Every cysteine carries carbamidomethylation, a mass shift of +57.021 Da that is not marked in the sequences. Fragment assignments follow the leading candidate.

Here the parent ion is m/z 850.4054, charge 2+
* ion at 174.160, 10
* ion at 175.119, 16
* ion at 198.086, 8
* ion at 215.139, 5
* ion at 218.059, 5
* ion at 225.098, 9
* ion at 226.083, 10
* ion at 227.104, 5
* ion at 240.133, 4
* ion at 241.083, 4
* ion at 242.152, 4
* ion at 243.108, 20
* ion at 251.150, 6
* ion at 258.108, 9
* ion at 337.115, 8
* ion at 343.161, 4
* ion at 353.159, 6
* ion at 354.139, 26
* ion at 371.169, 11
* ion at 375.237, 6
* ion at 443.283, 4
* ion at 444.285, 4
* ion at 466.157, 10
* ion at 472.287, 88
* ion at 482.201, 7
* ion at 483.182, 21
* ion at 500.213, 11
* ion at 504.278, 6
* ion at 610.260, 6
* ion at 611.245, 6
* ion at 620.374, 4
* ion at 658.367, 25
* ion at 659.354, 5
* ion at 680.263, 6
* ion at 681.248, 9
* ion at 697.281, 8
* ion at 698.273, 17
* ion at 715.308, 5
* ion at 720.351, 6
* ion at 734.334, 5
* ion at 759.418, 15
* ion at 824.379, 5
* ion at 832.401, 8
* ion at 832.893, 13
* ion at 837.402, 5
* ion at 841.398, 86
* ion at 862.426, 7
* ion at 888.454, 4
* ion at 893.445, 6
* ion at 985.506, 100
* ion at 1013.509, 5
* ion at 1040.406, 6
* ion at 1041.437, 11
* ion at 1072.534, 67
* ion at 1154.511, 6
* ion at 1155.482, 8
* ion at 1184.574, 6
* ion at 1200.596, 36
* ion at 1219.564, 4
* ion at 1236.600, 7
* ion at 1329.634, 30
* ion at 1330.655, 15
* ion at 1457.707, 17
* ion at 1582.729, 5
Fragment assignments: 175.119 y1, 375.237 y3, 472.287 y4, 658.367 y5, 759.418 y6, 888.454 y7, 985.506 y8, 1072.534 y9, 1200.596 y10, 1329.634 y11, 1457.707 y12, 243.108 b2, 371.169 b3, 500.213 b4, 715.308 b6, 720.351 y12-H2O++, 225.098 b2-H2O, 226.083 b2-NH3, 353.159 b3-H2O, 354.139 b3-NH3, 482.201 b4-H2O, 483.182 b4-NH3, 610.260 b5-H2O, 611.245 b5-NH3, 697.281 b6-H2O, 698.273 b6-NH3, 841.398 precursor-H2O++, 227.104 int PE, 258.108 int QE
Peptide call: QNQEQSPETWPSLR
How sure: near certain, 99%
Mods: none | Chemical formula: C72H110N22O26 | Mass error: +0.1 ppm | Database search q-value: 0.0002 | Observed mass: 1698.796 Da | Order not fixed by the main ion series: Q1-N2, S12-L13

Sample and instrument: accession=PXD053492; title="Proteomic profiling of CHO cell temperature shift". Sample organism: Cricetulus griseus. Recorded for this sample: strain: CHO-K1 (monoclonal antibody producing); material: cells; medium: SFM-II; treatment: 37 °C (no shift). Digest: trypsin. Which instrument and fragmentation? Orbitrap Eclipse and HCD.